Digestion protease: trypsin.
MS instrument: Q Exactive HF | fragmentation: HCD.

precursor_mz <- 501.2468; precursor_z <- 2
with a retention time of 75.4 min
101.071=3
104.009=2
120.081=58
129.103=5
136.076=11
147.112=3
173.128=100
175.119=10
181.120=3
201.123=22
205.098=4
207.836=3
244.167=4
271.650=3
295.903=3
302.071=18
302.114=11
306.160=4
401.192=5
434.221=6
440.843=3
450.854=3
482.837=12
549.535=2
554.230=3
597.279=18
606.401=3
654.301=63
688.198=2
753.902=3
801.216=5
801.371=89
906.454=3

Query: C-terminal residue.
It is arginine (R).

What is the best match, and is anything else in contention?
SLFGYQMR
Probability: 0.99

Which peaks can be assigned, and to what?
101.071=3 [imm. Q]
104.009=2 [?]
120.081=58 [imm. F]
129.103=5 [?]
136.076=11 [imm. Y]
147.112=3 [?]
173.128=100 [a2]
175.119=10 [y1]
181.120=3 [?]
201.123=22 [b2]
205.098=4 [int(FG)]
207.836=3 [?]
244.167=4 [?]
271.650=3 [?]
295.903=3 [?]
302.071=18 [?]
302.114=11 [?]
306.160=4 [y2]
401.192=5 [y6²⁺]
434.221=6 [y3]
440.843=3 [?]
450.854=3 [?]
482.837=12 [?]
549.535=2 [?]
554.230=3 [?]
597.279=18 [y4]
606.401=3 [?]
654.301=63 [y5]
688.198=2 [?]
753.902=3 [?]
801.216=5 [?]
801.371=89 [y6]
906.454=3 [?]

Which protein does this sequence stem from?
Thymidylate synthase (thyA, A0A3S6QW12, Liquorilactobacillus nagelii), residues 32 to 39; the same sequence is also encoded elsewhere (other genes: 1).

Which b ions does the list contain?
b2.

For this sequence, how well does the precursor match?
The m/z should be 501.2473 in theory, so the error is -1.0 ppm.

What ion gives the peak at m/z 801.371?
The ion y6 accounts for m/z 801.371: the last 6 residues (FGYQMR), charge 1+.